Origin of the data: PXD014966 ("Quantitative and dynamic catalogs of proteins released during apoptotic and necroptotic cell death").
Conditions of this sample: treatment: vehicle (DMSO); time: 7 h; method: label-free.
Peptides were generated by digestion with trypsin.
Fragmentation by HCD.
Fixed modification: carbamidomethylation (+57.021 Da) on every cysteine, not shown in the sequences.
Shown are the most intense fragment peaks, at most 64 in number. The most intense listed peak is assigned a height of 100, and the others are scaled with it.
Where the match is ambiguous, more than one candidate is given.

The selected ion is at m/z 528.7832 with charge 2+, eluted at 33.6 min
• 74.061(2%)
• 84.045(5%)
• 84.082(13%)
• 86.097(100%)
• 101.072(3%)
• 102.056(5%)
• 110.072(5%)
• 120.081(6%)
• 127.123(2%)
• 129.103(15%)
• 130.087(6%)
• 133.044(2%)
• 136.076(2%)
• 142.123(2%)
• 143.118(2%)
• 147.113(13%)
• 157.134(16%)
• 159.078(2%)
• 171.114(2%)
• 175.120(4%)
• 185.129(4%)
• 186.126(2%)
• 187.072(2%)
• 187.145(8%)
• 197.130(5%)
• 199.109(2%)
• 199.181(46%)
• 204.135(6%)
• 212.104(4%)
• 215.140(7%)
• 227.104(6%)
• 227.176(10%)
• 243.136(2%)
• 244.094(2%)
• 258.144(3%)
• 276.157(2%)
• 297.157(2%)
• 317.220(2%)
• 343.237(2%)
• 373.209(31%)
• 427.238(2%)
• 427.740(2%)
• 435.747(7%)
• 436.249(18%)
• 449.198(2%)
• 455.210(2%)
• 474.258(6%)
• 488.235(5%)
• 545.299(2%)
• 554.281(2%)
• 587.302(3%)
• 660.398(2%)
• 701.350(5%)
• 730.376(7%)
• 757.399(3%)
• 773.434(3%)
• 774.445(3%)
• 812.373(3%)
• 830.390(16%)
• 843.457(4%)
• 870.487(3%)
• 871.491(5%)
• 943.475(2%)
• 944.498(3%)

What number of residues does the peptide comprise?
Its length is 9 residues.

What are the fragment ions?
{"y1 +K": 147.113, "y2 +E": 276.157, "y3 +P": 373.209, "y4 +D": 488.235, "y5 +V": 587.302, "y6 +N": 701.350, "y7 +E": 830.390, "y8 +I": 943.475, "b2 +LI": 227.176, "y1-H2O": 129.103, "y1-NH3": 130.087, "y2-H2O": 258.144, "y7-H2O": 812.373, "a2": 199.181, "internal PE-CO": 199.109, "internal IE-CO": 215.140, "internal PE": 227.104, "internal IE": 243.136, "internal EN": 244.094, "Imm-E-H2O": 84.045, "Imm-K-NH3": 84.082, "Imm-L/I": 86.097, "Imm-E": 102.056}

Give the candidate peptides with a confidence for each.
LIENVDPEK
Estimated confidence: confident

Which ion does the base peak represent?
The ion Imm-L/I accounts for m/z 86.097: the immonium ion of leucine or isoleucine.